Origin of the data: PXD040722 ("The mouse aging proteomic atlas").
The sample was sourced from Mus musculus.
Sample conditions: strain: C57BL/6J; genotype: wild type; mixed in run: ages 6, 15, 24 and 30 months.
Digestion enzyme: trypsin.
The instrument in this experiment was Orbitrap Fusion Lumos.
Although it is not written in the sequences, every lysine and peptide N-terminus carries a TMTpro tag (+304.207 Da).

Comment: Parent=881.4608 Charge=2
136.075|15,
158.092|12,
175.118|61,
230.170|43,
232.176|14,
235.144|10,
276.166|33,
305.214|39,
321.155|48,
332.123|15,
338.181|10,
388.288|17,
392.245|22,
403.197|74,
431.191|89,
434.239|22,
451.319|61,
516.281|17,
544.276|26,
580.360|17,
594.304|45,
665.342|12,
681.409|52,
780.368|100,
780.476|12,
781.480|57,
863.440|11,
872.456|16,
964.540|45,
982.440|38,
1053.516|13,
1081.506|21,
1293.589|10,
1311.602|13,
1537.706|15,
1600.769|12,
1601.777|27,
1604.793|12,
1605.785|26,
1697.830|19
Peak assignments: y1 at 451.319 | y2 at 580.360 | y3 at 681.409 | y4 at 780.476 | b1 at 392.245 | b3 at 594.304 | b4 at 665.342 | b5 at 780.368 | b6 at 982.440 | b7 at 1081.506 | b9 at 1311.602 | y5-H2O at 964.540 | b9-H2O at 1293.589 | a7 at 1053.516 | precursor-H2O^2 at 872.456 | int(W(ox)VT) at 403.197 | cleaved tag at 305.214
Peptide call: SSDADW(ox)VTEK, probable, 90%
Modifications: oxidation on W6 | Chemical formula: C64[13C]14H122N14[15N]4O27 | Calculated monoisotopic mass: 1760.9078 Da | Error: -0.4 ppm | Bonds covered: 8 of 9 | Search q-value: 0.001 | Measured neutral mass: 1760.907 Da